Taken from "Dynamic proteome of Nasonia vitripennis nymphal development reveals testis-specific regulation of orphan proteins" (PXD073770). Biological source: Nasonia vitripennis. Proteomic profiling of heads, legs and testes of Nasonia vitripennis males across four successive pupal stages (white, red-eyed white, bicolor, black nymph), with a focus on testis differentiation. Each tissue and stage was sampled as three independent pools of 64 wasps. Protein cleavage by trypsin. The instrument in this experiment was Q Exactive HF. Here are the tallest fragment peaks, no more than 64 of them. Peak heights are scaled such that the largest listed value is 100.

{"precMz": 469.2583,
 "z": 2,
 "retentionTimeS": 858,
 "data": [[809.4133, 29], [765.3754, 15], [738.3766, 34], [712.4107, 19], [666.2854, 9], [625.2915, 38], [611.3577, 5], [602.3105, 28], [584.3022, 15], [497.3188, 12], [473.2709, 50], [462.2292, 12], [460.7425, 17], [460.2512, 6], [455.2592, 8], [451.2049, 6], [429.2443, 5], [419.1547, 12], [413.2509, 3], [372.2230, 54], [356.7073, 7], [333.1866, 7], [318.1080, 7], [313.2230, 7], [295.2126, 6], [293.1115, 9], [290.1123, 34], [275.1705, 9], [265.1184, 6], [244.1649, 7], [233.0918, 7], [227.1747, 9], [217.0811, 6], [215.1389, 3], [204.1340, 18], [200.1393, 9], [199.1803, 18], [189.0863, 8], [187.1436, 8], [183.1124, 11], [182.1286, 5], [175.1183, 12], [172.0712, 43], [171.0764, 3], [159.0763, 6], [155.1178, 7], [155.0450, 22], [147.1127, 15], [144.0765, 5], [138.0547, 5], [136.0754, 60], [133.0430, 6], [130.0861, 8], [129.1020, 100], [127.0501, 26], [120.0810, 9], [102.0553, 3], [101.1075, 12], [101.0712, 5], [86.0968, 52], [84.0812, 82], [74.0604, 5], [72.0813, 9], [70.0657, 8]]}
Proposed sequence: KAIYEASR - firm, 99%
Calculated monoisotopic mass: 936.5029 Da
Residues the ladder does not order: A6-S7
Identified fragments: Imm-K-NH3 at 84.0812, Imm-Y at 136.0754, Imm-L/I at 86.0968, y5 at 625.2915, y6 at 738.3766, y7 at 809.4133, precursor-NH3^2 at 460.7425, y1 at 175.1183, y4 at 462.2292, a1 at 101.1075, b2-NH3 at 183.1124, b2 at 200.1393, b3 at 313.2230, y3 at 333.1866, b3-H2O at 295.2126, precursor-H2O^2 at 460.2512, b2-H2O at 182.1286, Imm-E at 102.0553
Looks chimeric with: GNYETPAGK [z=2] - y1 at 147.1127, b2 at 172.0712, y2 at 204.1340, y3 at 275.1705, y4 at 372.2230, y5 at 473.2709, y6 at 602.3105, y7 at 765.3754